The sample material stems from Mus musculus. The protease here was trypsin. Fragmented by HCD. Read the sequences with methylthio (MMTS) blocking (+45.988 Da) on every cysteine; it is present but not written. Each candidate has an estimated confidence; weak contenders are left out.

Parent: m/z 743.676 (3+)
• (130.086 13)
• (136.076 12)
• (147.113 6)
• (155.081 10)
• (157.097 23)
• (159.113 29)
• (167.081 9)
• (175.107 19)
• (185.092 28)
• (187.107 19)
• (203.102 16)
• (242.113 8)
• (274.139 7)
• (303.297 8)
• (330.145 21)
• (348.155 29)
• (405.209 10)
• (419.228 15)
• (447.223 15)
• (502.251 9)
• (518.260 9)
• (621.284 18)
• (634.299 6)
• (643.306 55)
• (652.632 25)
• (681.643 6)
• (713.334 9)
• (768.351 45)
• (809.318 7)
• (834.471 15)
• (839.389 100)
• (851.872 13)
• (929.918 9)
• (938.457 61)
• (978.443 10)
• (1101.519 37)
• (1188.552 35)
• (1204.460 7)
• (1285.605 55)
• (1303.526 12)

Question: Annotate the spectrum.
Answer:
147.113 → y1 +K
203.102 → y3^2+ +EE
502.251 → y4 +P
809.318 → y7 +CAS
1204.460 → y10 +EEH
1303.526 → y11 +V
851.872 → y15^2+
929.918 → y17^2+ +GV
978.443 → y18^2+ +P
652.632 → y18^3+
681.643 → y19^3+ +S
187.107 → b2 +SV
274.139 → b3 +S
130.086 → y1-NH3
159.113 → a2
242.113 → int SPG

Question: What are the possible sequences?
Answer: SVSPGVTQAVVEEHCASPEEK 99%